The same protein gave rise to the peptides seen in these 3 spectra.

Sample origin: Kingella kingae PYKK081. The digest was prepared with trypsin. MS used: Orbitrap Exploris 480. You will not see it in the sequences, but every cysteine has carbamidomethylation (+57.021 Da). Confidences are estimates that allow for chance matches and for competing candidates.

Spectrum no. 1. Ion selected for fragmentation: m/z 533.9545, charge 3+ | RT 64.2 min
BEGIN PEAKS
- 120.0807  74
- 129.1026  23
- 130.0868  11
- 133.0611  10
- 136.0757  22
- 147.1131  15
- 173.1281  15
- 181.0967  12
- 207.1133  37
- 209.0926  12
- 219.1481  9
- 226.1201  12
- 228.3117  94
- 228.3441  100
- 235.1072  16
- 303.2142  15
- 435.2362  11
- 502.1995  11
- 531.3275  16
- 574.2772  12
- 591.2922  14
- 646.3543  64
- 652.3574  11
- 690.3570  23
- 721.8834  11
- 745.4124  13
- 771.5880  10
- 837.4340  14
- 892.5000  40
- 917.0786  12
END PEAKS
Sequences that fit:
1. QPAPQSVFVDLDRK	firm
Interpreted peaks:
BEGIN PEAKS
- 120.0807  74 [immonium F]
- 129.1026  23 [y1-H2O]
- 130.0868  11 [y1-NH3]
- 133.0611  10 [unknown]
- 136.0757  22 [unknown]
- 147.1131  15 [y1]
- 173.1281  15 [unknown]
- 181.0967  12 [unknown]
- 207.1133  37 [unknown]
- 209.0926  12 [b2-NH3]
- 219.1481  9 [unknown]
- 226.1201  12 [b2]
- 228.3117  94 [unknown]
- 228.3441  100 [unknown]
- 235.1072  16 [unknown]
- 303.2142  15 [y2]
- 435.2362  11 [unknown]
- 502.1995  11 [unknown]
- 531.3275  16 [y4]
- 574.2772  12 [unknown]
- 591.2922  14 [b6-H2O]
- 646.3543  64 [y5]
- 652.3574  11 [y11++]
- 690.3570  23 [b7-H2O]
- 721.8834  11 [unknown]
- 745.4124  13 [y6]
- 771.5880  10 [unknown]
- 837.4340  14 [b8-H2O]
- 892.5000  40 [y7]
- 917.0786  12 [unknown]
END PEAKS

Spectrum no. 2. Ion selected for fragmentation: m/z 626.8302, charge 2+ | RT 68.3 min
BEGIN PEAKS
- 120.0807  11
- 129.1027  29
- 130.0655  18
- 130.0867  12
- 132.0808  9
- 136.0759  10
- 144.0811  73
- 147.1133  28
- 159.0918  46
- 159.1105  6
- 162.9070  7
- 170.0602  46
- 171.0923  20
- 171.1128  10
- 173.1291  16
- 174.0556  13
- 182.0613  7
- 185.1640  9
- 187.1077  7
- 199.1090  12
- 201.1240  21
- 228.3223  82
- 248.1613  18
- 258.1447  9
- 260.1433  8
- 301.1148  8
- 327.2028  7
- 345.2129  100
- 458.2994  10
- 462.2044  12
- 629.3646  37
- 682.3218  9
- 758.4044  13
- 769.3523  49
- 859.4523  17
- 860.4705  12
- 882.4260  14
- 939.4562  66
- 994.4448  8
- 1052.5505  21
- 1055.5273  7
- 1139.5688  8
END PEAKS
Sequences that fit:
1. LSLGLSYETNR	firm
Interpreted peaks:
BEGIN PEAKS
- 120.0807  11 [unknown]
- 129.1027  29 [unknown]
- 130.0655  18 [unknown]
- 130.0867  12 [unknown]
- 132.0808  9 [unknown]
- 136.0759  10 [immonium Y]
- 144.0811  73 [unknown]
- 147.1133  28 [unknown]
- 159.0918  46 [unknown]
- 159.1105  6 [unknown]
- 162.9070  7 [unknown]
- 170.0602  46 [unknown]
- 171.0923  20 [unknown]
- 171.1128  10 [unknown]
- 173.1291  16 [a2]
- 174.0556  13 [unknown]
- 182.0613  7 [unknown]
- 185.1640  9 [unknown]
- 187.1077  7 [unknown]
- 199.1090  12 [unknown]
- 201.1240  21 [b2]
- 228.3223  82 [unknown]
- 248.1613  18 [unknown]
- 258.1447  9 [SLG internal]
- 260.1433  8 [unknown]
- 301.1148  8 [unknown]
- 327.2028  7 [unknown]
- 345.2129  100 [unknown]
- 458.2994  10 [unknown]
- 462.2044  12 [unknown]
- 629.3646  37 [unknown]
- 682.3218  9 [y5]
- 758.4044  13 [unknown]
- 769.3523  49 [y6]
- 859.4523  17 [unknown]
- 860.4705  12 [unknown]
- 882.4260  14 [y7]
- 939.4562  66 [y8]
- 994.4448  8 [unknown]
- 1052.5505  21 [y9]
- 1055.5273  7 [unknown]
- 1139.5688  8 [y10]
END PEAKS

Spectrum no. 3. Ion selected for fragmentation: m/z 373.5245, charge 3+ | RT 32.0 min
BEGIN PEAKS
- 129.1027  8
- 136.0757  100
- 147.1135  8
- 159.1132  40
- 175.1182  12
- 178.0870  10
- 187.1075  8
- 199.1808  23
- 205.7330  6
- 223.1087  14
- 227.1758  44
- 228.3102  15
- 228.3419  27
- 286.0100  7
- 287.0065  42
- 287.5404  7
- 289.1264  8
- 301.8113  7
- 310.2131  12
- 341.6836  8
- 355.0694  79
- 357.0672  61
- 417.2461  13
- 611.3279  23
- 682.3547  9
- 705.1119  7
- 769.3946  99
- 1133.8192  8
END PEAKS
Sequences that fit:
1. YSVSAGHIER	firm
Interpreted peaks:
BEGIN PEAKS
- 129.1027  8 [unknown]
- 136.0757  100 [immonium Y]
- 147.1135  8 [unknown]
- 159.1132  40 [unknown]
- 175.1182  12 [y1]
- 178.0870  10 [unknown]
- 187.1075  8 [unknown]
- 199.1808  23 [unknown]
- 205.7330  6 [unknown]
- 223.1087  14 [a2]
- 227.1758  44 [unknown]
- 228.3102  15 [unknown]
- 228.3419  27 [unknown]
- 286.0100  7 [unknown]
- 287.0065  42 [unknown]
- 287.5404  7 [unknown]
- 289.1264  8 [unknown]
- 301.8113  7 [unknown]
- 310.2131  12 [unknown]
- 341.6836  8 [y6++]
- 355.0694  79 [unknown]
- 357.0672  61 [unknown]
- 417.2461  13 [y3]
- 611.3279  23 [y5]
- 682.3547  9 [y6]
- 705.1119  7 [unknown]
- 769.3946  99 [y7]
- 1133.8192  8 [unknown]
END PEAKS

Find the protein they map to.
Outer membrane cobalamin receptor protein (NCTC10529_01356, A0AAX2J408).

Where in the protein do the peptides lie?
QPAPQSVFVDLDRK (211-224), LSLGLSYETNR (295-305), YSVSAGHIER (365-374).

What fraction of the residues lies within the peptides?
35 of 638 residues covered (5%).